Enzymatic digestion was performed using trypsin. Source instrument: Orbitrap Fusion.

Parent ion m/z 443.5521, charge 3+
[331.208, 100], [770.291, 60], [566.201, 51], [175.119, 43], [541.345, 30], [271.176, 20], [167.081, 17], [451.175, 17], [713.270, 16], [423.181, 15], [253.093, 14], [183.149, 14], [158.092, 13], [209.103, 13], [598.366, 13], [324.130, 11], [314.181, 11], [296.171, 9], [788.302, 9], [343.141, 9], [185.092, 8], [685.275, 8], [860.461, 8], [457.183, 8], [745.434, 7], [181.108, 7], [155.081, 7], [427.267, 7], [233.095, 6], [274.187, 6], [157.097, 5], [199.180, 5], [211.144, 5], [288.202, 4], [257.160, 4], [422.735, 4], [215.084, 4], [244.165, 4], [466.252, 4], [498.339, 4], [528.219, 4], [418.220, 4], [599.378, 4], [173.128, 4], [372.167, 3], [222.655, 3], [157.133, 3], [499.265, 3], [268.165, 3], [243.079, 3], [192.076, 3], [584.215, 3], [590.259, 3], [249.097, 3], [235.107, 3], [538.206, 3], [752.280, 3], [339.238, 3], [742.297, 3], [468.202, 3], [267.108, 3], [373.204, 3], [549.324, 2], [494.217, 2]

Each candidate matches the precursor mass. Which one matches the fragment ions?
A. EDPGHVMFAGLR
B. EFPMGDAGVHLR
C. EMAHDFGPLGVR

C. Per candidate, the matched b and y ions number 2 for A, 2 for B and 11 for C.

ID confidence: very strong
What each peak is: 331.208 -> y3+; 770.291 -> b7-H2O+; 566.201 -> b5-H2O+; 175.119 -> y1+; 541.345 -> y5+; 271.176 -> y5++; 451.175 -> b4-H2O+; 713.270 -> b6-H2O+; 253.093 -> int(HD); 183.149 -> int(PL-CO); 158.092 -> y1-NH3+; 209.103 -> int(AH); 598.366 -> y6+; 324.130 -> int(AHD); 314.181 -> y3-NH3+; 788.302 -> b7+; 860.461 -> y8+; 457.183 -> int(HDFG); 745.434 -> y7+; 181.108 -> int(AH-CO); 155.081 -> int(GP); 427.267 -> y4-NH3+; 233.095 -> a2+; 274.187 -> y2+; 157.097 -> int(GV); 211.144 -> int(PL); 257.160 -> y2-NH3+; 499.265 -> y9++; 268.165 -> int(GPL); 243.079 -> b2-H2O+; 584.215 -> b5+